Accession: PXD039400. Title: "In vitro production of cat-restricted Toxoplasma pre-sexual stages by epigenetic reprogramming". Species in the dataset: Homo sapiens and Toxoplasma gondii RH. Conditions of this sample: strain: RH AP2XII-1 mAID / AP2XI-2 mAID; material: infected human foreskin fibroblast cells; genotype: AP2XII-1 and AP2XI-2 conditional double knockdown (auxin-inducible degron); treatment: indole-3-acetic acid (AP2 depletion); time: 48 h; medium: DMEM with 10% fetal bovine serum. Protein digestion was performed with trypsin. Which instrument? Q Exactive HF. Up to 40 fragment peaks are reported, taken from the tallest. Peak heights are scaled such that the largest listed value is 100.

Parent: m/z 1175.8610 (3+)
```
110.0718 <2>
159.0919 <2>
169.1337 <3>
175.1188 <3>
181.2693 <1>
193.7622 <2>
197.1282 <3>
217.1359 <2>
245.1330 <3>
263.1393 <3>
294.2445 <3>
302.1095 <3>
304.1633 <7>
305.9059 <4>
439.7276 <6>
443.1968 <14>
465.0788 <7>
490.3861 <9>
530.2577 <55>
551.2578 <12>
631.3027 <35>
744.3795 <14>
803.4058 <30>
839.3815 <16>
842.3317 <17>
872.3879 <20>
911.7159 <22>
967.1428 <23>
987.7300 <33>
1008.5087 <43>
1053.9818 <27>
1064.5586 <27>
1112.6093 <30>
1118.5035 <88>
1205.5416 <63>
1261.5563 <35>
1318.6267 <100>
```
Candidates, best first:
  LMSPYWDSHMSIPVMDWMLSNEMITPEER | strong
Mods: none
Molecular formula: C155H233N37O47S5
Theoretical neutral mass: 3524.5583 Da
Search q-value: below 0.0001
Measured neutral mass: 3524.561 Da
Order taken from the database: L1-M2, S3-M18, E22-M23, P26-E27
Annotated peaks:
```
110.0718 <2> <imm H>
159.0919 <2> <imm W>
169.1337 <3> <int PV-CO>
175.1188 <3> <y1>
181.2693 <1> <?>
193.7622 <2> <?>
197.1282 <3> <int PV>
217.1359 <2> <a2>
245.1330 <3> <b2>
263.1393 <3> <?>
294.2445 <3> <?>
302.1095 <3> <?>
304.1633 <7> <y2>
305.9059 <4> <?>
439.7276 <6> <?>
443.1968 <14> <int PVMD>
465.0788 <7> <?>
490.3861 <9> <?>
530.2577 <55> <y4>
551.2578 <12> <y9-NH3++>
631.3027 <35> <y5>
744.3795 <14> <y6>
803.4058 <30> <?>
839.3815 <16> <?>
842.3317 <17> <?>
872.3879 <20> <?>
911.7159 <22> <?>
967.1428 <23> <?>
987.7300 <33> <?>
1008.5087 <43> <?>
1053.9818 <27> <?>
1064.5586 <27> <?>
1112.6093 <30> <?>
1118.5035 <88> <y9>
1205.5416 <63> <y10>
1261.5563 <35> <b21++>
1318.6267 <100> <y11>
```